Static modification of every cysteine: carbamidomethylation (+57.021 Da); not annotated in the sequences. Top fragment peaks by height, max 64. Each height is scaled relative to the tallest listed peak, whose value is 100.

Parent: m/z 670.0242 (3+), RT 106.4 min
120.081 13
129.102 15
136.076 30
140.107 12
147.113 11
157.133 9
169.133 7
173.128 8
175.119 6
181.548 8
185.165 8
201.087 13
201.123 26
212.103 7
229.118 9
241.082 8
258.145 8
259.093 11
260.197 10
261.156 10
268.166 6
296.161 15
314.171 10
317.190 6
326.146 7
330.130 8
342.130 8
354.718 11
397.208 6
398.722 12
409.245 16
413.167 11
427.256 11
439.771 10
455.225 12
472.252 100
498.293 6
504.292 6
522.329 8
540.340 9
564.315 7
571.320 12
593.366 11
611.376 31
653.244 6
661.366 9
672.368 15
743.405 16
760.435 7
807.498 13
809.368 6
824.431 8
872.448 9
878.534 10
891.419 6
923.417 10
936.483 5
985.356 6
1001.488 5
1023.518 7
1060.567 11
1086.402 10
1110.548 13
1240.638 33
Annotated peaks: 129.102 (y1-H2O) | 147.113 (y1) | 173.128 (int. TV-CO) | 201.087 (int. AE) | 201.123 (int. TV) | 212.103 (int. PN) | 241.082 (int. EE-H2O) | 259.093 (int. EE) | 261.156 (y2) | 268.166 (int. APV) | 296.161 (b2-H2O) | 314.171 (b2) | 326.146 (int. PNN) | 330.130 (int. AEE) | 354.718 (b6(2+)) | 397.208 (int. PVAE) | 409.245 (b3-H2O) | 427.256 (b3) | 439.771 (b8(2+)) | 455.225 (y4-NH3) | 472.252 (y4) | 504.292 (b9(2+)) | 522.329 (b4-H2O) | 540.340 (b4) | 571.320 (y5) | 593.366 (b5-H2O) | 611.376 (b5) | 672.368 (y6) | 743.405 (y7) | 807.498 (b7) | 872.448 (y8) | 878.534 (b8) | 1001.488 (y9)
Candidate sequences:
#1 EK(prop)LIAPVAEEEATVPNNK (leaning)

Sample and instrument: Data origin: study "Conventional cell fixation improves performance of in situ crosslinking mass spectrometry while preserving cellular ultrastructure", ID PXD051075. Organisms in this study: Escherichia coli and Homo sapiens. Live, formaldehyde-fixed or fixed+permeabilized A549 cells labeled with 1 mM NHS ester for 30 min, Tris-quenched, formaldehyde reversed by boiling, SP3 cleanup, trypsin digest, C18 ZipTip; nanoLC C18 50 cm, Orbitrap Eclipse DDA stepped HCD. Recorded for this sample: strain: A549; material: cells; treatment: 4% formaldehyde fixation; dose: 1 mM labeling reagent; time: 30 min labeling; medium: Ham's F-12K with 10% FBS. The digesting enzyme was trypsin. Instrument: Orbitrap Eclipse, HCD.